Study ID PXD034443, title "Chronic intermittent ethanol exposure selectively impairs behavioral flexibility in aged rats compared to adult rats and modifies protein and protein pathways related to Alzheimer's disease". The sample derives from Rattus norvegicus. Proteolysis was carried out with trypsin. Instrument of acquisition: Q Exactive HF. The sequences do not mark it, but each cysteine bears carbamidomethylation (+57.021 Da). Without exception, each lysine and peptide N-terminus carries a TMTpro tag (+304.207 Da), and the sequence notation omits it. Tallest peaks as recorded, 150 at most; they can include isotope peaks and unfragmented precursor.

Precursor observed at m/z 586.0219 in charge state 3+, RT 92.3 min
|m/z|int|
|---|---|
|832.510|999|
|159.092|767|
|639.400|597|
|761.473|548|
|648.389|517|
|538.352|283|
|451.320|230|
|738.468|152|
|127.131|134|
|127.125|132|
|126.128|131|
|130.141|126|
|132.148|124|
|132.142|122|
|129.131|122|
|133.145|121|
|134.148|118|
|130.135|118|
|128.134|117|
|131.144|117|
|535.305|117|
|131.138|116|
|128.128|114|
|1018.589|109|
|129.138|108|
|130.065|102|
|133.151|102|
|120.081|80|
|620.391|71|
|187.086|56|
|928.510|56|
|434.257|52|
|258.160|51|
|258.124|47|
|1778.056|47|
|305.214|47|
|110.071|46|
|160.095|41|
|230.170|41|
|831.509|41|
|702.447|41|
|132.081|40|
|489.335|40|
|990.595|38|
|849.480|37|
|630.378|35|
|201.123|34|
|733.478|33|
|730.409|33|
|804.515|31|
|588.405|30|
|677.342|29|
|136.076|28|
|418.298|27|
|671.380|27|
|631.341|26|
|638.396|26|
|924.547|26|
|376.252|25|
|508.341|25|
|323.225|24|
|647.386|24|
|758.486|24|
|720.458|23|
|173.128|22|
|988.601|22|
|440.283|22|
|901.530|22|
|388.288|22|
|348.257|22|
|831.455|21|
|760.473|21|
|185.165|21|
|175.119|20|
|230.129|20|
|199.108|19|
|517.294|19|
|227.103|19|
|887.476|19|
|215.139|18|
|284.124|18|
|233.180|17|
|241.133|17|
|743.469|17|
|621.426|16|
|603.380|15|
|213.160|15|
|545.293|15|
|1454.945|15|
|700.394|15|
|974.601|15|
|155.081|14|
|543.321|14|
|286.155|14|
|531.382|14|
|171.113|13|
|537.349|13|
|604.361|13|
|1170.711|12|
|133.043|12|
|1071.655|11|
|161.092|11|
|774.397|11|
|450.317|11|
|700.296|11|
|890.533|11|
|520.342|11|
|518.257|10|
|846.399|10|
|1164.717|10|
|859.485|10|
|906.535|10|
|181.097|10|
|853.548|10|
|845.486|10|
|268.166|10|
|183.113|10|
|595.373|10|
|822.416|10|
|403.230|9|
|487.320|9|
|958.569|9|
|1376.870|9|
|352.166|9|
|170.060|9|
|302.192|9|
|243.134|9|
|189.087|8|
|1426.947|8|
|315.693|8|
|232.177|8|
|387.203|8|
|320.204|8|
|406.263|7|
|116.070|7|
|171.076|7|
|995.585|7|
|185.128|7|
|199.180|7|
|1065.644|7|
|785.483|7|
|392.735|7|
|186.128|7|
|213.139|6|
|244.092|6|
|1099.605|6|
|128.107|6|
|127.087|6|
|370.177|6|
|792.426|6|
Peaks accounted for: 451.320 -> y(1) +K, 538.352 -> y(2) +S, 639.400 -> y(3) +T, 320.204 -> y(3) 2+, 738.468 -> y(4) +V, 924.547 -> y(5) +W, 995.585 -> y(6) +A, 434.257 -> b(1) +E, 535.305 -> b(2) +T, 648.389 -> b(3) +L, 761.473 -> b(4) +L, 832.510 -> b(5) +A, 1018.589 -> b(6) +W, 520.342 -> y(2)-H2O, 720.458 -> y(4)-H2O, 906.535 -> y(5)-H2O, 517.294 -> b(2)-H2O, 630.378 -> b(3)-H2O, 743.469 -> b(4)-H2O, 406.263 -> a(1), 620.391 -> a(3), 733.478 -> a(4), 804.515 -> a(5), 990.595 -> a(6), 161.092 -> int(TS-CO), 171.076 -> int(TS-H2O), 173.128 -> int(VT-CO), 183.113 -> int(VT-H2O), 185.128 -> int(LA), 189.087 -> int(TS), 201.123 -> int(VT), 215.139 -> int(TL), 230.129 -> int(AW-CO), 258.124 -> int(AW), 258.160 -> int(WV-CO), 286.155 -> int(WV), 387.203 -> int(WVT), 159.092 -> immonium W, 305.214 -> whole tag, 126.128 -> reporter, 127.125 -> reporter, 127.131 -> reporter, 128.128 -> reporter, 128.134 -> reporter, 129.131 -> reporter, 129.138 -> reporter, 130.135 -> reporter, 130.141 -> reporter, 131.138 -> reporter, 131.144 -> reporter, 132.142 -> reporter, 132.148 -> reporter, 133.145 -> reporter, 133.151 -> reporter, 134.148 -> reporter, 160.095 -> immonium W iso1
Call: ETLLAWVTSK
Probability: 99%
Also possible: none
Explained intensity: 79%
Bonds covered: 9 of 9
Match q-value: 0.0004